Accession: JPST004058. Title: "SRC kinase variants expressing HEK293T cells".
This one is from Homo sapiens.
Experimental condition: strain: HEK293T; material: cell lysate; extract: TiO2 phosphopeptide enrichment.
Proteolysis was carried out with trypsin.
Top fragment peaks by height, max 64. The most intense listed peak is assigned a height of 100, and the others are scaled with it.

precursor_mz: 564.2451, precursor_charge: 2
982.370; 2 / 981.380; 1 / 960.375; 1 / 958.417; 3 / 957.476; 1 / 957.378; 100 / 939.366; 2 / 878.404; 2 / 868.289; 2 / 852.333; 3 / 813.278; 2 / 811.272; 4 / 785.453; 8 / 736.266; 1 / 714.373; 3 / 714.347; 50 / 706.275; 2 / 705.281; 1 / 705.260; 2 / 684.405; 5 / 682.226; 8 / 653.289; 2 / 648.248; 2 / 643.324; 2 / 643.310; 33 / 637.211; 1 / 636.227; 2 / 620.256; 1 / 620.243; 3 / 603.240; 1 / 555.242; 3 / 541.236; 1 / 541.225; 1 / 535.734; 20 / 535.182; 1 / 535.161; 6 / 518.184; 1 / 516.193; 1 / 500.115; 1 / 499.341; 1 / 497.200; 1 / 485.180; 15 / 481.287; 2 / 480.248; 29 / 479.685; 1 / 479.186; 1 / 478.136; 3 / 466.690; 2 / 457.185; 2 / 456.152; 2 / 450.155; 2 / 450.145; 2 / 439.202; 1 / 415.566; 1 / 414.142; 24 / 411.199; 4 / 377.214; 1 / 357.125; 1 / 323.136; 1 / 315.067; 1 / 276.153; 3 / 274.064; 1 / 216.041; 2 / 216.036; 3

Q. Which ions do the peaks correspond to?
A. 276.153: y2 | 480.248: y4 | 643.310: y5 | 714.347: y6 | 957.378: y7 | 535.734: y8++ | 414.142: b3 | 485.180: b4 | 648.248: b5 | 705.260: b6 | 852.333: b7 | 981.380: b8 | 939.366: y7-H2O | 457.185: a4 | 555.242: parent-H2O++ | 478.136: internal-Y(+79.97)AY | 497.200: internal-YGFE | 535.161: internal-Y(+79.97)AYG | 216.041: immonium Y(ph)

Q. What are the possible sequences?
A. GIY(+79.97)AYGFEK - 99%

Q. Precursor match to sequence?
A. A theoretical m/z of 564.2441 puts the error at +1.8 ppm.

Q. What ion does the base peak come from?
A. Ion y7 is the peak at m/z 957.378: the last 7 residues (YAYGFEK), charge 1+.

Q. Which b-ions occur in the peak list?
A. b3, b4, b5, b6, b7 and b8.

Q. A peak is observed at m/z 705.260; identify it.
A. Identity of m/z 705.260: b6 - the first 6 residues (GIYAYG), charge 1+.